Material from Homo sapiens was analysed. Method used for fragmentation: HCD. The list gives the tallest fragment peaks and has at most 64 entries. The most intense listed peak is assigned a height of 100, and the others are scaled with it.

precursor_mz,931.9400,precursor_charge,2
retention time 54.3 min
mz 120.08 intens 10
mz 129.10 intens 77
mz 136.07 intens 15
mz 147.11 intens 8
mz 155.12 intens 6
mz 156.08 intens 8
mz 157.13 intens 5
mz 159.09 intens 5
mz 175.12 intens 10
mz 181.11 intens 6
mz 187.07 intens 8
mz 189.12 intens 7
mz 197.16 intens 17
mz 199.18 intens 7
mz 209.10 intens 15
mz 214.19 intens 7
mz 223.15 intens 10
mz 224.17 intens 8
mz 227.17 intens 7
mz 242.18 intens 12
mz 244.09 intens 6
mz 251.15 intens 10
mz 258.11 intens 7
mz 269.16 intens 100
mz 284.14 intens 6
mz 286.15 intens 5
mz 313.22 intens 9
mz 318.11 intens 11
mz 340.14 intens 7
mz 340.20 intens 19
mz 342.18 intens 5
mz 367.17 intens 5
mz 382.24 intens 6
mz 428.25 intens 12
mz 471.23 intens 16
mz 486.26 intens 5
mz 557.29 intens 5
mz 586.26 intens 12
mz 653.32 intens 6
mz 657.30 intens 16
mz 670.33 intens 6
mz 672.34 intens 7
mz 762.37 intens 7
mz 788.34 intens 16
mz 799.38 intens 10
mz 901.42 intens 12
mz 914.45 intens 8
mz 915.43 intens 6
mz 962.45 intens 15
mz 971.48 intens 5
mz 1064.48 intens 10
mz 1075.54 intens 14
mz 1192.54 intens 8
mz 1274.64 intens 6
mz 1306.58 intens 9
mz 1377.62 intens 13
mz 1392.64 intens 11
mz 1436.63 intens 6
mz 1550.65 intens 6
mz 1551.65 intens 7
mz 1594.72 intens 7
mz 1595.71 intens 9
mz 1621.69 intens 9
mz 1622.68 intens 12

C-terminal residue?
L/I, leucine or isoleucine.

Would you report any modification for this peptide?
No, there is none to report.

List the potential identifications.
KIADENGAYLMADMAHI
Match probability: 99%

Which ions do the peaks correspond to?
136.07	Y immonium
181.11	AH-CO internal
187.07	AD internal
209.10	AH internal
214.19	a2
224.17	b2-H2O
242.18	b2
244.09	EN internal
251.15	y2-H2O
269.16	y2
313.22	b3
318.11	MAD internal
340.14	MAH internal
340.20	y3
428.25	b4
471.23	y4
557.29	b5
586.26	y5
653.32	b6-H2O
657.30	y6
788.34	y7
799.38	b8
901.42	y8
962.45	b9
1064.48	y9
1075.54	b10
1192.54	y11
1306.58	y12
1392.64	b13
1550.65	y14
1551.65	y14 iso1
1594.72	b15
1595.71	b15 iso1
1621.69	y15
1622.68	y15 iso1

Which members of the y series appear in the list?
y2, y3, y4, y5, y6, y7, y8, y9, y11, y12, y14 and y15.

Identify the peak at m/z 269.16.
The peak at m/z 269.16 comes from y2, that is, the last 2 residues (HI), charge 1+.

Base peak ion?
The peak at m/z 269.16 is the ion y2, which here means the last 2 residues (HI), charge 1+.

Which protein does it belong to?
Serine hydroxymethyltransferase, cytosolic (SHMT1, P34896), residues 216 to 232.